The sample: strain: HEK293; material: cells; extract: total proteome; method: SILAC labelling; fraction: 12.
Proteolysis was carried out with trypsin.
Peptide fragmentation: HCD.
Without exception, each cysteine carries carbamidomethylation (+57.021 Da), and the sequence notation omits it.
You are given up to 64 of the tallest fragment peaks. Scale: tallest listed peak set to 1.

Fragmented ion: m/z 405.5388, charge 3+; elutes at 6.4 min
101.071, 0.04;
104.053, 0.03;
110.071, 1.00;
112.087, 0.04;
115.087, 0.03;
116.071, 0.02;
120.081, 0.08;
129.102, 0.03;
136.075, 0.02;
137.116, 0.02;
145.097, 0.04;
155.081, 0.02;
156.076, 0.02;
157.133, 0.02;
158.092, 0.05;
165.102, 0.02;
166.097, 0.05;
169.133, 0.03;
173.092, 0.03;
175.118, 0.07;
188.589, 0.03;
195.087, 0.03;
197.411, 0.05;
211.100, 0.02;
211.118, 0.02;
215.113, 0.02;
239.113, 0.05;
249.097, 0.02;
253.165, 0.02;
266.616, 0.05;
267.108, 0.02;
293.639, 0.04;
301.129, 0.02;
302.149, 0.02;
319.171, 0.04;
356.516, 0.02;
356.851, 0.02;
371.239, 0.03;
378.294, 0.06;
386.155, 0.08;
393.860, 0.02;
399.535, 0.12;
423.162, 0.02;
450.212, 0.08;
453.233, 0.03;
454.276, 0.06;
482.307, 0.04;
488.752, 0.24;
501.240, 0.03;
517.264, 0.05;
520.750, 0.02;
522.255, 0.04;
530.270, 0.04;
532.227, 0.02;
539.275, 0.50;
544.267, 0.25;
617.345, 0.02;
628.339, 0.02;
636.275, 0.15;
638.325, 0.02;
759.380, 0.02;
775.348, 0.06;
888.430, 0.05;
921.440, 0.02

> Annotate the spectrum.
{"175.118": "y_1 +R", "319.171": "y_3 +SG", "450.212": "y_4 +M", "636.275": "y_6 +GE", "453.233": "y_8^2 +LR", "488.752": "y_9^2 +A", "539.275": "y_10^2 +T", "239.113": "b_2 +HT", "520.750": "b_10^2", "158.092": "y_1-NH3", "215.113": "y_2-NH3", "302.149": "y_3-NH3", "775.348": "y_7-NH3", "888.430": "y_8-NH3", "530.270": "y_10-H2O^2", "211.118": "a_2", "399.535": "precursor-H2O^3", "145.097": "internal TA-CO", "155.081": "internal TA-H2O", "173.092": "internal TA", "104.053": "imm(M)", "110.071": "imm(H)", "112.087": "imm(R-NH3)"}

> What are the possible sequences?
{"HTALRGEMSGR": "99%"}

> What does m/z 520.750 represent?
m/z 520.750 represents b_10^2, namely the first 10 residues (HTALRGEMSG), charge 2+.

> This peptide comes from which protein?
Spectrin beta chain, non-erythrocytic 2 (SPTBN2, O15020), residues 683 to 693.

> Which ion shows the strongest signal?
At m/z 110.071 the ion is imm(H), which denotes the immonium ion of histidine.

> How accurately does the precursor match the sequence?
Taking 405.5401 as the calculated m/z, the error equals -3.3 ppm.